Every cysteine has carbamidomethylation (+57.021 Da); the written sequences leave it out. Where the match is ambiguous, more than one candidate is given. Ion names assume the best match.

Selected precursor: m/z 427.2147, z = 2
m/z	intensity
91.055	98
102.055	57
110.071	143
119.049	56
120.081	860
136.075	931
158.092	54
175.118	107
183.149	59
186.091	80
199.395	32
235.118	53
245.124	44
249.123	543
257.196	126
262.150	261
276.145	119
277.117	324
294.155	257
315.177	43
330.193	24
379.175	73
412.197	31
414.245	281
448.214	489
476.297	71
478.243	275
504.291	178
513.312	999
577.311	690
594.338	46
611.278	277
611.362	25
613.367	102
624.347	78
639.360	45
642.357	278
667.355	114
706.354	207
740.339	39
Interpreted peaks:
175.118 y1 +R
379.175 y3 +M(+15.99)G
478.243 y4 +V
577.311 y5 +V
706.354 y6 +E
277.117 b2 +FE
158.092 y1-17
315.177 y3-64
414.245 y4-64
513.312 y5-64
642.357 y6-64
249.123 a2
102.055 immonium E
120.081 immonium F
Peptide call: FEVVM(+15.99)GR
Confidence: confident
Modified residues: oxidation on M5; Chemical formula: C37H60N10O11S; Monoisotopic mass: 852.4164 Da; Mass error: -1.8 ppm; Matched intensity: 56%; Observed mass: 852.415 Da; Order not shown by the fragments: M5-G6
Likely also present: GVHPIYYGESR (3+), giving y2 262.150, b3 294.155, y4 448.214, b5 504.291, y5 611.278, b6 667.355

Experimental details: The biological material was derived from Schistosoma mansoni. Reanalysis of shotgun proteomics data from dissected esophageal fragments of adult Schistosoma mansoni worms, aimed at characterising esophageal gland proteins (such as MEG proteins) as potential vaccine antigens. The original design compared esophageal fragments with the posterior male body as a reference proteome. The sample: material: esophageal fragment of adult worm; time: adult, 45 days after mouse infection. The protein sample was treated with trypsin for digestion. MS used: Q Exactive HF.